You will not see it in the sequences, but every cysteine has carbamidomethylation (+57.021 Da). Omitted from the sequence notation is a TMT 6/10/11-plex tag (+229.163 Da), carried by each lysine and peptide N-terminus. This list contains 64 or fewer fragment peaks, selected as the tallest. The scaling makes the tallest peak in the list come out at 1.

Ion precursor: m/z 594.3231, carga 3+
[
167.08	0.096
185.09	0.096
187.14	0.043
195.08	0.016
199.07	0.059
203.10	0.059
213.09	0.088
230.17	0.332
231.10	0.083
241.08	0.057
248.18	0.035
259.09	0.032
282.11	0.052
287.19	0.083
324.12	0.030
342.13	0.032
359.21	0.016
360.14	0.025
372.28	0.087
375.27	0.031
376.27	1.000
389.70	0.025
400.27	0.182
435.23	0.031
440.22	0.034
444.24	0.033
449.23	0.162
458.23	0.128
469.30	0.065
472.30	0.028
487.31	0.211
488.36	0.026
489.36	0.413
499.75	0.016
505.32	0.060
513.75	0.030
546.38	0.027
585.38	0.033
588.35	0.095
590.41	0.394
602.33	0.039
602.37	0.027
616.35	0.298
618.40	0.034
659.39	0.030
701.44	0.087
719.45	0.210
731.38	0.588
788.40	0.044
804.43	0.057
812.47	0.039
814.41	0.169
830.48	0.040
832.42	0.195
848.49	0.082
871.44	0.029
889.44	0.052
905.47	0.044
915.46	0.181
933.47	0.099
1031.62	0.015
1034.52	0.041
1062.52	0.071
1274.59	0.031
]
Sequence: GLSEDTTEETLK
Conf.: very high, 99%
Modified residues: only the fixed ones | Formula: C70[13C]8H131N15[15N]2O29 | Calculated mass: 1779.9508 Da | Error: -1.9 ppm | Backbone bonds with an ion: 11 of 11 | From protein: Nucleolin (NCL, P19338) | Observed mass: 1779.947 Da | Residues whose order the peaks leave open: none
Labelled peaks: 185.09 is int TT-H2O; 203.10 is int TT; 213.09 is int TE-H2O; 230.17 is intact tag; 231.10 is int TE; 241.08 is int EE-H2O; 259.09 is int EE; 287.19 is b1; 342.13 is int TEE-H2O; 360.14 is int TEE; 372.28 is a2; 376.27 is y1; 400.27 is b2; 469.30 is b3-H2O; 487.31 is b3; 489.36 is y2; 588.35 is a4; 590.41 is y3; 616.35 is b4; 701.44 is y4-H2O; 719.45 is y4; 731.38 is b5; 804.43 is a6; 814.41 is b6-H2O; 830.48 is y5-H2O; 832.42 is b6; 848.49 is y5; 905.47 is a7; 915.46 is b7-H2O; 933.47 is b7; 1034.52 is a8; 1062.52 is b8; 1274.59 is b10-H2O

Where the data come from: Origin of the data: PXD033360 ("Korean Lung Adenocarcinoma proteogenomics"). The sample was obtained from Homo sapiens. Recorded for this sample: material: lung tissue; clinical group: never-smoker lung adenocarcinoma without EGFR or ALK alteration; extract: tryptic peptides, high-pH reversed-phase fraction, global proteome; fraction: 10. The protease used was trypsin. Acquired on Q Exactive with HCD.